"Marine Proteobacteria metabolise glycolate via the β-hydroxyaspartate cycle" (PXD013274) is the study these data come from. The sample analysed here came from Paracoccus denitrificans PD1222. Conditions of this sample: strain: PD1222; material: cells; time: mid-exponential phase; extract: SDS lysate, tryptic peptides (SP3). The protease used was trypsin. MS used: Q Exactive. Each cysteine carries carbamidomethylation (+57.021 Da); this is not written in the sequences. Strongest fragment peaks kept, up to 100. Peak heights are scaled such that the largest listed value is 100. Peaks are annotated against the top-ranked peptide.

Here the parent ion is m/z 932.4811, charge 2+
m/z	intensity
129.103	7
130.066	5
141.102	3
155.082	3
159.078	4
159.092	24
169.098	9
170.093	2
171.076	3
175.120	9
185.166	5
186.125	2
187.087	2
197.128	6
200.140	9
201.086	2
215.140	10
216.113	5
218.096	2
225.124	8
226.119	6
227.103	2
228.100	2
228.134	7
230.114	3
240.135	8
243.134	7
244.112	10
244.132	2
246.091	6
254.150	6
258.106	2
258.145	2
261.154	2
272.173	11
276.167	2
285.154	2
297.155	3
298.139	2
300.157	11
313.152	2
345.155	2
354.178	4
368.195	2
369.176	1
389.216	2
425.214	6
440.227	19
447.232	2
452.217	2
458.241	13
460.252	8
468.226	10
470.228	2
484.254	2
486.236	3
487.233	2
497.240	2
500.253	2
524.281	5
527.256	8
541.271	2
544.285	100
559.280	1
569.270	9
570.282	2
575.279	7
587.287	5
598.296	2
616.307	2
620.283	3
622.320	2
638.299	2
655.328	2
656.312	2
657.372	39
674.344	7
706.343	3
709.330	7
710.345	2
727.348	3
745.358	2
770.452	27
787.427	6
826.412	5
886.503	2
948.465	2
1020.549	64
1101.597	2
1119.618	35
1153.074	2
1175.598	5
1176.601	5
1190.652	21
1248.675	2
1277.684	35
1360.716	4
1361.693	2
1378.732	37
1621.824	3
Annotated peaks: 175.120 y1; 276.167 y2; 447.232 y4; 544.285 y5; 657.372 y6; 770.452 y7; 1020.549 y9; 1119.618 y10; 1190.652 y11; 1277.684 y12; 1378.732 y13; 1621.824 y15; 243.134 b2; 300.157 b3; 486.236 b4; 587.287 b5; 745.358 b7; 527.256 y5-NH3; 1101.597 y10-H2O; 1360.716 y13-H2O; 1361.693 y13-NH3; 225.124 b2-H2O; 468.226 b4-H2O; 569.270 b5-H2O; 656.312 b6-H2O; 727.348 b7-H2O; 826.412 b8-H2O; 215.140 a2; 458.241 a4; 155.082 int. PG; 159.078 int. SA; 240.135 int. SAV-H2O; 258.145 int. SAV; 345.155 int. GWT; 159.092 immonium W
Assignment: ELGWTSAVSYILPGNTR [confident]
Modifications: none; Formula: C84H130N22O26; Monoisotopic mass: 1862.9527 Da; Intensity explained: 68%; Cleavages seen: 13 of 16; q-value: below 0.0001; Organism: Paracoccus denitrificans; Stretches of unproven order: E1-L2, S9-Y10, G14-N15